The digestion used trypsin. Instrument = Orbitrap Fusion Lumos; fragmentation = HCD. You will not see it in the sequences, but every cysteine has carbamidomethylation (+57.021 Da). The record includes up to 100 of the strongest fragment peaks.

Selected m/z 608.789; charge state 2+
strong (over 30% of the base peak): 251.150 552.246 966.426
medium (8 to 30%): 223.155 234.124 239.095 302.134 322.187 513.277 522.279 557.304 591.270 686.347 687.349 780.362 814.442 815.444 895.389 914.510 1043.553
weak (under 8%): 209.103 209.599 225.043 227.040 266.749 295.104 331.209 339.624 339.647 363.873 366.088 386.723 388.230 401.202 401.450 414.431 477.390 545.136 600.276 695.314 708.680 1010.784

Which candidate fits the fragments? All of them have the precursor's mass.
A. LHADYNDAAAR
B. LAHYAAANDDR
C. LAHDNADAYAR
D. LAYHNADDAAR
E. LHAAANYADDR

A, that is, LHADYNDAAAR.

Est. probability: 0.99
Peaks accounted for: y(9)+ at 966.426, b(2)+ at 251.150, y(10)++ at 552.246, y(8)+ at 895.389, y(7)+ at 780.362, a(2)+ at 223.155, b(3)+ at 322.187, y(4)+ at 388.230, b(5)+ at 600.276, HA internal at 209.103